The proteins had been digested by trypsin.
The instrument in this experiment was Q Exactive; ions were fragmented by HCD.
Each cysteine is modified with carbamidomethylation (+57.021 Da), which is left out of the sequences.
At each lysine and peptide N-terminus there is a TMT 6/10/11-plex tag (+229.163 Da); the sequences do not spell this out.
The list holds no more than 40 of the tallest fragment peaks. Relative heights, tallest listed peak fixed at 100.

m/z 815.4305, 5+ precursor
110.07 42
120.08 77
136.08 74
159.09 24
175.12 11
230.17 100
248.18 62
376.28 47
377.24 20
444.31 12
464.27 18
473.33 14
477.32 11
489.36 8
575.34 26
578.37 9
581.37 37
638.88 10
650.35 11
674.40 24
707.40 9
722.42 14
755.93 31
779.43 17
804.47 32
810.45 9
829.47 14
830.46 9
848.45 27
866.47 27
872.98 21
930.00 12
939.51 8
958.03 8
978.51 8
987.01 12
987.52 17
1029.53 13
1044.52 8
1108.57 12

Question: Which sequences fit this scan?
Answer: TLMFGSYLDDEKNWGLSFYADKPETTK
Posterior probability: 90%

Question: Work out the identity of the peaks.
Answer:
376.28 y1
477.32 y2
578.37 y3
804.47 y5
581.37 y6^2+
638.88 y7^2+
674.40 y8^2+
755.93 y9^2+
829.47 y10^2+
872.98 y11^2+
958.03 y13^2+
939.51 y18^3+
444.31 b2
575.34 b3
722.42 b4
779.43 b5
866.47 b6
1029.53 b7
930.00 b12^2+
987.01 b13^2+
1108.57 b15^2+
848.45 b6-H2O
978.51 b13-NH3^2+
120.08 immonium F
136.08 immonium Y
159.09 immonium W
230.17 whole tag